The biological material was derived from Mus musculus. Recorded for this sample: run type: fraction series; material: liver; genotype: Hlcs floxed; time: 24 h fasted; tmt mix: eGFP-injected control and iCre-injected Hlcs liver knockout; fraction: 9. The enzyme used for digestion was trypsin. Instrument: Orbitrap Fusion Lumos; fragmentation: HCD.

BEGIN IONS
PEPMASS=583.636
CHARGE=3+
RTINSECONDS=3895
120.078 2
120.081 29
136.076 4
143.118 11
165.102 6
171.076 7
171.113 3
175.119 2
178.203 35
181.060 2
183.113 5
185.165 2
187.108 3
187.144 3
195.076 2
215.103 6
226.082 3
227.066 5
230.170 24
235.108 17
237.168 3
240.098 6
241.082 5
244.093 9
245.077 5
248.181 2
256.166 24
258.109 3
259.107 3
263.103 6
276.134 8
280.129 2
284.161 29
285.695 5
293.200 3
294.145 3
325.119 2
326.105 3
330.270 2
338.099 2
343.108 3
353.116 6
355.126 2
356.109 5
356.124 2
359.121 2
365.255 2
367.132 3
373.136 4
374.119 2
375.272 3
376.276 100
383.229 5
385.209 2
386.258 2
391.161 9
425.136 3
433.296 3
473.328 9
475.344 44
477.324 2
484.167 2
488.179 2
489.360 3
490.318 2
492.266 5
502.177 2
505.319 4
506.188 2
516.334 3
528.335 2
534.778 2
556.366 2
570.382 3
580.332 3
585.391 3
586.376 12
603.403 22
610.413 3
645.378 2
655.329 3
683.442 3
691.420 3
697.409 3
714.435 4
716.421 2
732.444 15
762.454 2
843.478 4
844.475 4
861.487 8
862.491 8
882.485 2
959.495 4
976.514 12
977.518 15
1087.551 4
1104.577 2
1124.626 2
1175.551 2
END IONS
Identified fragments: 376.276 = y(1), 475.344 = y(2), 603.403 = y(3), 732.444 = y(4), 861.487 = y(5), 976.514 = y(6), 1104.577 = y(7), 171.076 = b(2), 284.161 = b(3), 383.229 = b(4), 585.391 = y(3)-H2O, 586.376 = y(3)-NH3, 714.435 = y(4)-H2O, 843.478 = y(5)-H2O, 959.495 = y(6)-NH3, 1087.551 = y(7)-NH3, 256.166 = a(3), 143.118 = internal-GL-CO, 171.113 = internal-GL, 187.108 = internal-VD-CO, 215.103 = internal-VD, 227.066 = internal-DE-H2O, 235.108 = internal-DF-CO, 240.098 = internal-EQ-H2O, 244.093 = internal-QD, 245.077 = internal-DE, 258.109 = internal-EQ, 263.103 = internal-DF, 276.134 = internal-FQ, 355.126 = internal-QDE-H2O, 356.109 = internal-DEE-H2O, 373.136 = internal-QDE, 374.119 = internal-DEE, 385.209 = internal-GLVD, 391.161 = internal-DFQ, 502.177 = internal-QDEE, 506.188 = internal-DFQD, 120.081 = imm(F), 230.170 = cleaved tag, 844.475 = y(5)-H2O M+1
ID: [Acetyl]-AGLVDFQDEEQVK[TMT6plex], almost certain, 99%
Modifications: acetylation on the N-terminus and a TMT 6/10/11-plex tag on K13 | Formula: C74[13C]4H122N17[15N]O27 | Bonds covered: 10 of 12 | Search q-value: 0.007 | Protein match: Cytochrome c oxidase assembly factor 7 (Coa7, Q921H9) | Measured neutral mass: 1747.886 Da | Order not fixed by the main ion series: A1-G2, D5-F6